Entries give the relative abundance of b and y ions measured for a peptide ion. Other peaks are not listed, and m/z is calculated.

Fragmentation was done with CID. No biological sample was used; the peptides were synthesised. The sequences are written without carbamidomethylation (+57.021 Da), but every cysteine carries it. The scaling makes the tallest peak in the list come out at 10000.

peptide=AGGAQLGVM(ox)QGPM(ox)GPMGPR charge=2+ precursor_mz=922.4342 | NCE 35
272.172|200 "y2"
329.193|2500 "y3"
385.183|1000 "b5"
458.212|100 "y9++"
460.234|300 "y4"
498.267|2300 "b6"
555.289|700 "b7"
557.286|2200 "y5"
595.759|300 "y11++"
614.308|5298 "y6"
645.294|500 "y12++"
654.357|3000 "b8"
673.804|500 "y13++"
730.346|2600 "y14++"
761.343|400 "y7"
794.376|3999 "y15++"
801.392|3899 "b9"
829.894|1200 "y16++"
858.396|9800 "y8"
886.916|1200 "y18++"
915.418|5400 "y9"
929.451|600 "b10"
986.472|2600 "b11"
1043.476|4600 "y10"
1083.525|200 "b12"
1190.511|10000 "y11"
1230.561|2300 "b13"
1287.582|1300 "b14"
1289.580|2000 "y12"
1346.601|9702 "y13"
1384.635|100 "b15"
1459.685|2900 "y14"
1515.675|2900 "b16"
1572.697|800 "b17"
1587.744|100 "y15"
1669.750|300 "b18"

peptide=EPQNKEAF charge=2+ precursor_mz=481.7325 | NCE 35
166.086|3035 "y1"
227.103|3035 "b2"
237.123|1461 "y2"
299.153|225 "b5++"
355.161|3147 "b3"
363.674|1236 "b6++"
366.166|337 "y3"
399.193|10000 "b7++"
417.211|112 "y7++"
469.204|1573 "b4"
494.261|562 "y4"
597.299|1686 "b5"
608.304|1573 "y5"
726.342|2023 "b6"
736.362|4495 "y6"
797.379|3372 "b7"

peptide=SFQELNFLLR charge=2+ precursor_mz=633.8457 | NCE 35
235.108|700 "b2"
288.203|3401 "y2"
363.166|700 "b3"
388.245|200 "y6++"
401.287|2900 "y3"
452.766|100 "y7++"
492.209|2000 "b4"
516.795|10000 "y8++"
548.355|3601 "y4"
590.330|1100 "y9++"
605.293|4500 "b5"
662.398|6201 "y5"
719.336|1000 "b6"
775.482|4399 "y6"
866.404|1100 "b7"
904.525|5801 "y7"
979.488|2100 "b8"
1032.584|2600 "y8"
1092.572|1600 "b9"

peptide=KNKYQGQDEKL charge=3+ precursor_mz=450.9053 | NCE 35
130.602|286 "y2++"
132.102|286 "y1"
243.145|286 "b2"
260.197|714 "y2"
316.666|286 "y5++"
345.177|286 "y6++"
371.240|2856 "b3"
389.239|7715 "y3"
409.206|714 "y7++"
424.225|1571 "b7++"
481.738|10000 "b8++"
490.738|286 "y8++"
504.266|714 "y4"
534.303|428 "b4"
546.259|2571 "b9++"
554.785|1571 "y9++"
610.307|5859 "b10++"
611.807|9858 "y10++"
632.325|286 "y5"
662.362|143 "b5"
689.346|857 "y6"
719.383|143 "b6"
817.405|286 "y7"
847.442|143 "b7"
962.469|143 "b8"
980.468|286 "y8"
1091.512|286 "b9"

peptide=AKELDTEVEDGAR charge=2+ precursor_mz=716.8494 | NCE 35
303.178|3799 "y3"
329.182|1500 "b3"
418.204|1500 "y4"
442.266|1400 "b4"
443.729|200 "b8++"
496.220|300 "y9++"
547.247|2900 "y5"
552.762|100 "y10++"
557.293|5400 "b5"
646.315|3899 "y6"
658.341|800 "b6"
681.331|2100 "y12++"
775.358|2800 "y7"
787.383|1600 "b7"
876.406|10000 "y8"
886.452|1200 "b8"
991.433|7202 "y9"
1015.494|1300 "b9"
1104.517|6401 "y10"
1130.521|4500 "b10"
1233.559|7500 "y11"
1258.580|400 "b12"